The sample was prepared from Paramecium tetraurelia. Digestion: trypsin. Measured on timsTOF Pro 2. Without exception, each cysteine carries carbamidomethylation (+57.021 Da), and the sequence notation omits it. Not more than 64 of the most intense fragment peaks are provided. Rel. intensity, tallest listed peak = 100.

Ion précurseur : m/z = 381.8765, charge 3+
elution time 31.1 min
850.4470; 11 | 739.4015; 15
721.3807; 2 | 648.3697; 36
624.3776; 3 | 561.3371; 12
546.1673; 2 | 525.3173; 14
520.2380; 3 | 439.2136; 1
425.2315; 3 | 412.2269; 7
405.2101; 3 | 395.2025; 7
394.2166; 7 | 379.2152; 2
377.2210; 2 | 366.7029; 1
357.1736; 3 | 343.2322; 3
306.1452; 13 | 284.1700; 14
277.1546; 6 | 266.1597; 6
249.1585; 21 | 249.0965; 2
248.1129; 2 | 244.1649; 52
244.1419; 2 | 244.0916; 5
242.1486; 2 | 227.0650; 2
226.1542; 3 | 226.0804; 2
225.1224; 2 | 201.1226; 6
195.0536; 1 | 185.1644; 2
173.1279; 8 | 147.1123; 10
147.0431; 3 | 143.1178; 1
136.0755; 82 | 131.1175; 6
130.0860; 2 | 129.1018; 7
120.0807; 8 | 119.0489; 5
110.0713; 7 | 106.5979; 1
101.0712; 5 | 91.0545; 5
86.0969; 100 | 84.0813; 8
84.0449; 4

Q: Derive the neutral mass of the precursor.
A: In daltons, 1142.608, from (m/z − 1.00728) × 3.

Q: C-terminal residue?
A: Lysine, written K.

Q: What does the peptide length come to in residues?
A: It has 9 residues.

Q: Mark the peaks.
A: y1 +K (147.1123), y2 +H (284.1700), y3 +Q (412.2269), y4 +L (525.3173), y5 +V (624.3776), y6 +D (739.4015), b2 +YL (277.1546), b3 +Q (405.2101), b4 +D (520.2380), y1-H2O (129.1018), y1-NH3 (130.0860), y2-H2O (266.1597), y3-H2O (394.2166), y3-NH3 (395.2025), y7-NH3 (850.4470), y7-H2O^2 (425.2315), a2 (249.1585), a3 (377.2210), LQ internal (242.1486), QD internal (244.0916), LQD internal (357.1736), imm Q-NH3 (84.0449), imm K-NH3 (84.0813), imm L/I (86.0969), imm Q (101.0712), imm H (110.0713), imm Y (136.0755)

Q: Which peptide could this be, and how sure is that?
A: YLQDVLQHK
Estimated confidence: 99%

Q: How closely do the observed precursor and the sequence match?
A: Theoretical m/z 381.8767; mass error -0.6 ppm.

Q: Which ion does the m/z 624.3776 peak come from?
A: The peak at m/z 624.3776 belongs to y5, i.e. the last 5 residues (VLQHK), charge 1+.

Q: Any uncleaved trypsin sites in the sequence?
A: Zero missed sites.

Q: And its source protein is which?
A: Large ribosomal subunit protein uL22 (GSPATT00011273001, A0CXX4), residues 48 to 56; the same sequence is also encoded elsewhere (other genes: 2).